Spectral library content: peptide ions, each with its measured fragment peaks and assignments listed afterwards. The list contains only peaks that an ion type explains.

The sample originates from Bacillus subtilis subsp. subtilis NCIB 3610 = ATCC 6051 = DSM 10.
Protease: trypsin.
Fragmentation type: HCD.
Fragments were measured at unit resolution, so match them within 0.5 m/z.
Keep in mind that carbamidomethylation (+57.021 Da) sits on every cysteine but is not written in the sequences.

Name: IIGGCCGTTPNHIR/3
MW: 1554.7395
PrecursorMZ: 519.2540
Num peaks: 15
227.15 24 b2
288.23 22 y2
401.31 16 b8-H2O²⁺
425.13 22 y3
501.24 36 b5
619.26 17 y5-NH3
636.24 100 y5
637.27 41 y5 isotope
665.77 74 y12²⁺
737.21 30 y6
838.25 25 y7
839.34 15 y7 isotope
895.33 42 y8
896.28 28 y8 isotope
1055.38 22 y9
Estimated probability: 99%

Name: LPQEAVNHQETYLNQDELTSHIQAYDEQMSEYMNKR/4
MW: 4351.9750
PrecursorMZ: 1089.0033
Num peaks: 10
211.15 49 b2
417.31 34 y3
468.17 30 b4
624.20 51 b11²⁺
711.31 63 y5
889.28 100 b8
906.33 38 y22³⁺
1056.75 81 b27³⁺
1058.66 52 y8
1116.33 79 y18²⁺
Estimated probability: 99%